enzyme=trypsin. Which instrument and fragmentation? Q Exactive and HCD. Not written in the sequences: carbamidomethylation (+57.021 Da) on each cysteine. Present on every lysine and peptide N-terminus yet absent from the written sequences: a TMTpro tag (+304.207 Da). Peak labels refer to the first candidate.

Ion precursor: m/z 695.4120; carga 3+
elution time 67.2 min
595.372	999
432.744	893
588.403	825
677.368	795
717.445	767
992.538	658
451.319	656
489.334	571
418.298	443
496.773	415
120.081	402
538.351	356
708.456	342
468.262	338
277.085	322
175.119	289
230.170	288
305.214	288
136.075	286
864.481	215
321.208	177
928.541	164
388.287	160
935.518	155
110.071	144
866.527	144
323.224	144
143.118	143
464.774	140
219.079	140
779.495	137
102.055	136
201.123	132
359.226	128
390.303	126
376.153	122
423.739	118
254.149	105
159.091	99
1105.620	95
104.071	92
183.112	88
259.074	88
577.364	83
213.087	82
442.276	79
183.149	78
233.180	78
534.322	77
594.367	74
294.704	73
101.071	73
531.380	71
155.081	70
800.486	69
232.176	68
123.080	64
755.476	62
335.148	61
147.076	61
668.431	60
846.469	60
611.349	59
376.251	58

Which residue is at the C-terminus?
K, that is, lysine.

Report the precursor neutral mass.
2083.214 Da, where the mass equals 3 times (m/z − 1.00728).

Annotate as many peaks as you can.
451.32 y1
538.35 y2
595.37 y3
708.46 y4
779.50 y5
866.53 y6
418.30 b1
489.33 b2
588.40 b3
717.45 b4
864.48 b5
935.52 b6
992.54 b7
1105.62 b8
577.36 y3-H2O
800.49 b5-CH4SO
846.47 b5-H2O
928.54 b7-CH4SO
390.30 a1
183.11 internal LS-H2O
201.12 internal LS
219.08 internal M[+15.9949]A
259.07 internal EM[+15.9949]-H2O
277.09 internal EM[+15.9949]
376.15 internal VEM[+15.9949]
102.06 imm E
305.21 tag ion

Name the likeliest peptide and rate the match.
#1 IAVEM[+15.9949]AGILSALGSK (very high, 99%)

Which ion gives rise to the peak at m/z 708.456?
What appears at m/z 708.456 is y4, namely the last 4 residues (LGSK), charge 1+.

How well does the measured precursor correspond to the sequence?
Using the theoretical m/z of 695.4142, one obtains an error of -3.2 ppm.